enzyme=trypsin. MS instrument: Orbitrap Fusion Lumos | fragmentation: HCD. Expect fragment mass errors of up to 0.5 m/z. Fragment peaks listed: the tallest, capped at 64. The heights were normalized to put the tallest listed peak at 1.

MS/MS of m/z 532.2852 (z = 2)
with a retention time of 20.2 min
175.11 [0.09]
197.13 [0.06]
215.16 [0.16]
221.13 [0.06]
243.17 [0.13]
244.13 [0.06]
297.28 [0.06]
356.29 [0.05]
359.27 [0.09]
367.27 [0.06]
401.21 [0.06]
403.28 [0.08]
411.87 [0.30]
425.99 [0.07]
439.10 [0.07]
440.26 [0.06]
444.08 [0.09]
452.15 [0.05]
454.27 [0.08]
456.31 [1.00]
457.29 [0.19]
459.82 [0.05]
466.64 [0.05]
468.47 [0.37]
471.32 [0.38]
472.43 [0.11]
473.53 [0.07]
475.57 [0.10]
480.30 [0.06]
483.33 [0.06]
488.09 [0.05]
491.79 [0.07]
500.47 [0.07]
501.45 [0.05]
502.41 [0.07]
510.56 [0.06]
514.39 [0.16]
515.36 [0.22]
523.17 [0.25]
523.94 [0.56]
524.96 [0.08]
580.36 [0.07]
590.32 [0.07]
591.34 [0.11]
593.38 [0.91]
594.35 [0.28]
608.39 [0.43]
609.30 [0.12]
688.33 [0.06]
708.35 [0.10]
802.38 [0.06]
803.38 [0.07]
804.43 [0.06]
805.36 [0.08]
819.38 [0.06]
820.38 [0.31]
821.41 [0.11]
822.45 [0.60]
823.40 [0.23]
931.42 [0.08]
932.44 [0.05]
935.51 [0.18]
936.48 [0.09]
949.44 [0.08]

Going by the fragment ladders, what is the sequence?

Converting the precursor at m/z 532.2852 (2+) to neutral mass gives 1062.556 Da.

y-ion ladder, read starting at the C-terminus, from H2O plus a proton (19.018):
y1 175.11: +156.09 = R
y3 359.27: +184.16 = a gap that could be A + L/I, or P + S
y4 456.31: +97.04 = P
y5 593.38: +137.07 = H
y6 708.35: +114.97 = D
y7 822.45: +114.10 = N
y8 935.51: +113.06 = L/I
Delta mass, final y ion to intact peptide (MH+): 128.05 = K/Q

The b ladder begins at 1.007 (a proton) and is read from the N-terminus:
b? 356.29: +355.28 = a stretch that the mass alone does not identify
b? 471.32: +115.03 = D
b? 608.39: +137.07 = H
b? 802.38: +193.99 = a gap that could be G + H, or P + P
Going from the last b ion to the whole peptide (MH+ minus water): 243.17 = a gap that could be D + K/Q, or E + N, or G + W, or R + S

Given the precursor mass, the b ion at 802.38 and the y ion at 359.27 break bonds that are 97.08 apart: P
Given the precursor mass, the b ion at 802.38 and the y ion at 175.11 break bonds that are 87.08 apart: S

Peptide: KINDHPPSR | calculated mass: 1062.557 Da. These steps cannot tell L from I or K from Q.

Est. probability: 0.99
Peak labels: {"175.11": "y1", "297.28": "y5++", "356.29": "b3", "359.27": "y3", "411.87": "y7++", "454.27": "b4-NH3", "456.31": "y4", "457.29": "y4 M+1", "468.47": "y8++", "471.32": "b4", "472.43": "b4 M+1", "523.17": "prec-H2O++", "580.36": "a5", "590.32": "b5-H2O", "591.34": "b5-NH3", "593.38": "y5", "594.35": "y5 M+1", "608.39": "b5", "609.30": "b5 M+1", "688.33": "b6-NH3", "708.35": "y6", "802.38": "b7", "805.36": "y7-NH3", "822.45": "y7", "823.40": "y7 M+1", "935.51": "y8", "936.48": "y8 M+1"}